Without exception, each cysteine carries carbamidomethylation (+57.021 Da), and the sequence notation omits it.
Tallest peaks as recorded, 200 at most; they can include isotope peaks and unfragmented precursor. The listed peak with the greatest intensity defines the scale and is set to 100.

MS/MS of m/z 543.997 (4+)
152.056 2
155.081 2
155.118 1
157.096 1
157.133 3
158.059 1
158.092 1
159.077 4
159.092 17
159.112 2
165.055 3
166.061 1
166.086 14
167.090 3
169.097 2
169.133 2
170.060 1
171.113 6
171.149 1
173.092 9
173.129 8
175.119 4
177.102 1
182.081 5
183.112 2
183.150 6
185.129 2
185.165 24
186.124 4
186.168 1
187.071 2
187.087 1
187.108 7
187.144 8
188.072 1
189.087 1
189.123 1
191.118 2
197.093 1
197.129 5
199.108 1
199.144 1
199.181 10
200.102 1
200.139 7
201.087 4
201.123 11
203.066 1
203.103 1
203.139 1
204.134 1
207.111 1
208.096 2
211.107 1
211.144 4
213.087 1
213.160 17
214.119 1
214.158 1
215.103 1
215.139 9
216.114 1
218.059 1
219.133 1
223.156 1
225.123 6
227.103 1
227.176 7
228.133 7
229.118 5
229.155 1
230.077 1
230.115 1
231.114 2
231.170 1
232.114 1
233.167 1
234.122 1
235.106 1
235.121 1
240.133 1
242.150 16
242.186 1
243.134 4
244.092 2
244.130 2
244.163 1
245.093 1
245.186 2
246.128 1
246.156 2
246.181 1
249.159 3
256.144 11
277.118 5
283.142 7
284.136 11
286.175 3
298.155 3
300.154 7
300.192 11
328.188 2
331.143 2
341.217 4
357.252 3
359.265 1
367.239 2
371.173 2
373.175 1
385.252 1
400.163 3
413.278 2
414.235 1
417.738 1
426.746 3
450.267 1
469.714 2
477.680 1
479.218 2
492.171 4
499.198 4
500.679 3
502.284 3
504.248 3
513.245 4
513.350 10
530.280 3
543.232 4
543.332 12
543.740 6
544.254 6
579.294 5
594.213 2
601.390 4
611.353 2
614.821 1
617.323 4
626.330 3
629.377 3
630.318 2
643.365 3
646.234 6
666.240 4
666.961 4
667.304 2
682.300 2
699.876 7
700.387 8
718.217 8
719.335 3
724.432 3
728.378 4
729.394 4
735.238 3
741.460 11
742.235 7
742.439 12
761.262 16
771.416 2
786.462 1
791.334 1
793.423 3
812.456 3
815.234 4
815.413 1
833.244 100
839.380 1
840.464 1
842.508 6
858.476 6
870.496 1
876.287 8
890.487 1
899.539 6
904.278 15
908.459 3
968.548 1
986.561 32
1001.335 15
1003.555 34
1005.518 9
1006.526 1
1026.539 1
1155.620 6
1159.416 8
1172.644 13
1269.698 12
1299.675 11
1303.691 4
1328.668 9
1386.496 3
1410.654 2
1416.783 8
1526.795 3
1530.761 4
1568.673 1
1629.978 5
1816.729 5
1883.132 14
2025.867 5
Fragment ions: 357.252 = y3 | 513.350 = y4 | 741.460 = y6 | 842.508 = y7 | 899.539 = y8 | 450.267 = y8++ | 986.561 = y9 | 1172.644 = y10 | 1269.698 = y11 | 728.378 = y13++ | 171.113 = b2 | 331.143 = b3 | 718.217 = b6 | 833.244 = b7 | 904.278 = b8 | 1001.335 = b9 | 1816.729 = b16 | 242.186 = y2-H2O | 611.353 = y5-NH3 | 724.432 = y6-NH3 | 968.548 = y9-H2O | 1155.620 = y10-NH3 | 839.380 = y15-H2O++ | 815.234 = b7-H2O | 876.287 = a8 | 371.173 = internal PWS | 159.092 = immonium W
Matches:
- LGCFSDDAPWSGTLDRPLK with a calcium ion in place of two protons (+37.947 Da); the site is not settled [probable]
Precursor neutral mass: 2171.959 Da

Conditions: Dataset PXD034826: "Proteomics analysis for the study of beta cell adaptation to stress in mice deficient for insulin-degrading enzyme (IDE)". Organism: Mus musculus. Conditions of this sample: strain: NOD; material: pancreatic islets. Enzyme: trypsin. Spectra were acquired on timsTOF. Fragments with a clear isotope pattern were recalculated as singly charged ions.